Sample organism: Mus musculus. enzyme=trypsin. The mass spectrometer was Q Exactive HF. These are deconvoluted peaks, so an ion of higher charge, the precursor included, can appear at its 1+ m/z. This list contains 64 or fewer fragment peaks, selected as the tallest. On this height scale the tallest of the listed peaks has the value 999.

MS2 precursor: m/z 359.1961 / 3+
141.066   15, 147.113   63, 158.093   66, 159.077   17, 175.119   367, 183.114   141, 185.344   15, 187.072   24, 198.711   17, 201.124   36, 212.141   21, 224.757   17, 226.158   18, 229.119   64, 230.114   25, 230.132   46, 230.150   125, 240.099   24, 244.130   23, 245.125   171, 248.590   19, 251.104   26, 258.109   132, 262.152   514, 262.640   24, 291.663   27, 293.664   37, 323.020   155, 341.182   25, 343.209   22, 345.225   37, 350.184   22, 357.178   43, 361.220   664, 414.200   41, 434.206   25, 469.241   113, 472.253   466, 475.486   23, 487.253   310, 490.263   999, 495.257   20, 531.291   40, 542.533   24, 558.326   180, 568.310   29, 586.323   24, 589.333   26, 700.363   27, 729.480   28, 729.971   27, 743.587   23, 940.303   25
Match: TKQEVEVSR
Match confidence: 99%
Modifications: none
Elemental formula: C44H78N14O17
Calculated mass: 1074.5669 Da
Mass error: -0.4 ppm
Explained intensity: 83%
Bond coverage: 6 of 8
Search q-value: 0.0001
Protein: Ubiquitin carboxyl-terminal hydrolase 10 (Usp10, P52479)
Protein positions: 657-665
Order not shown by the fragments: T1-K2, Q3-E4
Annotated peaks: 490.263 y4, 361.220 y3, 262.152 y2, 472.253 y4-18, 175.119 y1, 487.253 b4, 558.326 a5, 245.125 y2-17, 258.109 int. QE, 230.150 b2, 469.241 b4-18, 158.093 y1-17, 229.119 int. EV, 357.178 int. QEV, 293.664 b5^2, 201.124 int. EV-28, 568.310 b5-18, 700.363 y6-18, 589.333 y5, 230.114 int. QE-28, 341.182 b3-17, 586.323 b5, 240.099 int. QE-18, 244.130 b4^2, 343.209 y3-18, 212.141 b2-18